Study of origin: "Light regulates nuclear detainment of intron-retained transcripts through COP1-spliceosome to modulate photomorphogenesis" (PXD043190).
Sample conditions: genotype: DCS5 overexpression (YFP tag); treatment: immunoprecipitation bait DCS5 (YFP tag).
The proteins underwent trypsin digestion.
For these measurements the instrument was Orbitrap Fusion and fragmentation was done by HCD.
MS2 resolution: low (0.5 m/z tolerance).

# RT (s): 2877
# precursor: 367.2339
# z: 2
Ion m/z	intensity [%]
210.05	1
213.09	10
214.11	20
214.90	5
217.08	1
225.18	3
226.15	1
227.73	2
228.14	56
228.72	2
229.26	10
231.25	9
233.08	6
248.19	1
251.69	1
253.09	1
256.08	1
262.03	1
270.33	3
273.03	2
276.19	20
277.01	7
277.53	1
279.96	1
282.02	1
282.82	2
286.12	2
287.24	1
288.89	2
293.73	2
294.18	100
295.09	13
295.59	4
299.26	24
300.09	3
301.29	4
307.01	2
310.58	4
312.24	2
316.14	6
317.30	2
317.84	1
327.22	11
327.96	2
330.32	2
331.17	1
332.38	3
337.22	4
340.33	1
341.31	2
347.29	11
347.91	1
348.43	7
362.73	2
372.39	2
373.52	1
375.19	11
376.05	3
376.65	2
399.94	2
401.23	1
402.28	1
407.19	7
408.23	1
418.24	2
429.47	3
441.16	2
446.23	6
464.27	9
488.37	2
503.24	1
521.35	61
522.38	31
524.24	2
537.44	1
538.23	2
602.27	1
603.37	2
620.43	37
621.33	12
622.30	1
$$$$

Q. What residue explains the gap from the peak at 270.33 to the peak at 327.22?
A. The residue matching the gap of 56.89 is glycine (G), residue mass 57.02.

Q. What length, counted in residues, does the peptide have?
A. Peptide length = 7 residues.

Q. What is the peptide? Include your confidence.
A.
1. LVGGLFK (prob. 98%)

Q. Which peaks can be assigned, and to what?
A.
y2	294.18
y3	407.19
y4	464.27
y5	521.35
y6	620.43
b2	213.09
b3	270.33
b4	327.22
y2-H2O	276.19
y6-NH3	603.37
a4	299.26
y3 M+1	408.23
y6 M+1	621.33

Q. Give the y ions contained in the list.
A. y2, y3, y4, y5 and y6.